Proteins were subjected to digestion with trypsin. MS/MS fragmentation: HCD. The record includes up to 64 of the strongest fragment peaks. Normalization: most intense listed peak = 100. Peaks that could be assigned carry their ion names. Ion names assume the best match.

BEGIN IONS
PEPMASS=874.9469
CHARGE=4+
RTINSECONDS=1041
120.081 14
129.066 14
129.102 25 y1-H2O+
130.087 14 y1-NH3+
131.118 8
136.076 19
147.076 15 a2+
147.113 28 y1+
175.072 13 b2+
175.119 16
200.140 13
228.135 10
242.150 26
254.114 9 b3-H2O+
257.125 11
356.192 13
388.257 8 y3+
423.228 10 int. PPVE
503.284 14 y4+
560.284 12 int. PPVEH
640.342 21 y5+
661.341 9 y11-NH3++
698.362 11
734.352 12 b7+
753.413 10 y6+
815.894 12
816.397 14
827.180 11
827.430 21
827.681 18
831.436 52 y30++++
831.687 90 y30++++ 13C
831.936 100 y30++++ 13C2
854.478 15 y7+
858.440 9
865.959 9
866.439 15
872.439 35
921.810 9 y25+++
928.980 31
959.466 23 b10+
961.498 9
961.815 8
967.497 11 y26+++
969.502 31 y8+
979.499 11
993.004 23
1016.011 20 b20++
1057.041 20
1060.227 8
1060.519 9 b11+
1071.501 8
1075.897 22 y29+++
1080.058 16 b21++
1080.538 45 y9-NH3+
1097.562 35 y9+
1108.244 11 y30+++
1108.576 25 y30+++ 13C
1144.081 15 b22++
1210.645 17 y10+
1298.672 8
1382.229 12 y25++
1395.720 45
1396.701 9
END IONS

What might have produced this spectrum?
SSPPVEHPAGTSTADRDVIIQQLQDTLHDLQK
Probability correct: 0.99